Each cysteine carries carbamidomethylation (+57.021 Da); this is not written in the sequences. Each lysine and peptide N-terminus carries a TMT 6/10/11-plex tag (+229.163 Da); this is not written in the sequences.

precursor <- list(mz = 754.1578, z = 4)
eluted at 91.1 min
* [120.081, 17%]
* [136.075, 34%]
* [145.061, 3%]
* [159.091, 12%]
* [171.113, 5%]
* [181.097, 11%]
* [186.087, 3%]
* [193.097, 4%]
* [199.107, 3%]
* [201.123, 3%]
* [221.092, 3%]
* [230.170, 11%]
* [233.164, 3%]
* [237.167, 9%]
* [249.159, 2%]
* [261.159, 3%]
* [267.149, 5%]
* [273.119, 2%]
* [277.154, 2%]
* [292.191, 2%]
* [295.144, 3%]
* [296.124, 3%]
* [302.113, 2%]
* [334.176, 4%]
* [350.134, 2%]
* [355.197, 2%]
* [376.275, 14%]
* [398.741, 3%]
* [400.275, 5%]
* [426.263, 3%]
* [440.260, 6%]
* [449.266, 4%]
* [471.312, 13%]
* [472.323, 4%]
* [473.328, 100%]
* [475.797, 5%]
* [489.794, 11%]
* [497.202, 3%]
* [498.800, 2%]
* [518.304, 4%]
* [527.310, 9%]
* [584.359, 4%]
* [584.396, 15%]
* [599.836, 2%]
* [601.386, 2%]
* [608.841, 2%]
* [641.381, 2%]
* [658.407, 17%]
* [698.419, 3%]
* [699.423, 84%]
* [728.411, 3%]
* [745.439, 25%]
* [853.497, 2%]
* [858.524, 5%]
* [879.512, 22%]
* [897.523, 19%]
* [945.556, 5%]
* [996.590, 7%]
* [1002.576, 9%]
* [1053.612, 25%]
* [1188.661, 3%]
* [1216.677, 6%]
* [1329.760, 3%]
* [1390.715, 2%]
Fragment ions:
376.275 → y1 +K
473.328 → y2 +P
237.167 → y2²⁺
601.386 → y3 +Q
658.407 → y4 +G
745.439 → y5 +S
858.524 → y6 +L
945.556 → y7 +S
1002.576 → y8 +G
1188.661 → y9 +W
1390.715 → y11 +SD
400.275 → b2 +GI
471.312 → b3 +A
584.396 → b4 +L
699.423 → b5 +D
897.523 → b7 +PT
996.590 → b8 +V
1053.612 → b9 +G
1216.677 → b10 +Y
1329.760 → b11 +L
584.359 → y3-NH3
641.381 → y4-NH3
728.411 → y5-NH3
879.512 → b7-H2O
145.061 → internal-GS
171.113 → internal-PT-CO
181.097 → internal-PT-H2O
186.087 → internal-GQ
193.097 → internal-GY-CO
199.107 → internal-PT
201.123 → internal-TV
221.092 → internal-GY
233.164 → internal-LF-CO
249.159 → internal-YL-CO
261.159 → internal-LF
267.149 → internal-FF-CO
273.119 → internal-SGQ
277.154 → internal-YL
295.144 → internal-FF
302.113 → internal-DW
334.176 → internal-GYL
350.134 → internal-FSD
355.197 → internal-PTVG
497.202 → internal-FFSD
120.081 → imm F
136.075 → imm Y
159.091 → imm W
230.170 → tag ion
Assignment: GIALDPTVGYLFFSDWGSLSGQPK 0.99
Elemental formula: C136[13C]8H215N29[15N]2O39
Calculated monoisotopic mass: 3012.6003 Da
Backbone bonds with an ion: 19 of 23
Protein's organism: Mus musculus
Stretches of unproven order: G1-I2, P6-T7, S14-D15

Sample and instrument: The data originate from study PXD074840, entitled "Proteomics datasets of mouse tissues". Material from Mus musculus was analysed. Sample conditions: strain: C57BL/6N; sex: male and female mixed in TMT set. Digestion protease: trypsin. Instrument used: Orbitrap Exploris 240. Fragmentation used: HCD.